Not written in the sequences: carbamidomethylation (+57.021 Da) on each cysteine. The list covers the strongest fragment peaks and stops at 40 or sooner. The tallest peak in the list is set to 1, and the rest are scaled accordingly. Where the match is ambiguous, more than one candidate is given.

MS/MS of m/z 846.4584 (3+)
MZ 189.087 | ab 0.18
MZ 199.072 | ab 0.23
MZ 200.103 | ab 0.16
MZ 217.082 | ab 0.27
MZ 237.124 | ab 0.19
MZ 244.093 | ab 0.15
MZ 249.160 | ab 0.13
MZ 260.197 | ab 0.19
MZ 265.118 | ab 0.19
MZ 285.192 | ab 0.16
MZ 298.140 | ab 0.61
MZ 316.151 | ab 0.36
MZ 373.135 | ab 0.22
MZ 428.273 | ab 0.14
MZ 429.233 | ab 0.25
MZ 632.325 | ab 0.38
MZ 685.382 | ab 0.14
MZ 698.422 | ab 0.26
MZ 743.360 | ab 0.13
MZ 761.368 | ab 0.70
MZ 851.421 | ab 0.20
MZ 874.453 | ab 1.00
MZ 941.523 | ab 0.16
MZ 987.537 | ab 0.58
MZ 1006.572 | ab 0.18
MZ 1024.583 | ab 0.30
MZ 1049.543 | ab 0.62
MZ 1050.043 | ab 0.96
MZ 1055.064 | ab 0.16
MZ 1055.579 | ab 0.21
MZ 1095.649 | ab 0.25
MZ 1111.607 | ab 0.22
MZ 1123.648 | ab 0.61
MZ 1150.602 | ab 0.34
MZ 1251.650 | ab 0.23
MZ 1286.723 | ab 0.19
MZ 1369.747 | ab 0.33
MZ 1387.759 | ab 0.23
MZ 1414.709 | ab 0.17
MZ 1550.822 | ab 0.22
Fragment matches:
* 260.197 = y2
* 632.325 = y5
* 761.368 = y6
* 874.453 = y7
* 987.537 = y8
* 1150.602 = y9
* 1251.650 = y10
* 1414.709 = y11
* 1055.064 = y17(2+)
* 1111.607 = y18(2+)
* 217.082 = b2
* 316.151 = b3
* 429.233 = b4
* 698.422 = b6
* 1024.583 = b9
* 1123.648 = b10
* 1387.759 = b12
* 1550.822 = b13
* 743.360 = y6-H2O
* 199.072 = b2-H2O
* 298.140 = b3-H2O
* 1006.572 = b9-H2O
* 1369.747 = b12-H2O
* 685.382 = b12-H2O(2+)
* 189.087 = a2
* 1095.649 = a10
* 237.124 = internal-YT-CO
* 244.093 = internal-EN
* 265.118 = internal-YT
* 373.135 = internal-ENE
Sequences that fit: {"DTVLIRPQTVYTYILENEELK": "99%"}
Mods: none; Calculated mass: 2536.3425 Da; Mass error: +4.3 ppm; Share of listed intensity explained: 76%; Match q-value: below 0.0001; Order taken from the database: D1-T2, I5-R6, P7-T9, N17-E19, L20-K21

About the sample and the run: enzyme=trypsin. Fragmentation technique: HCD.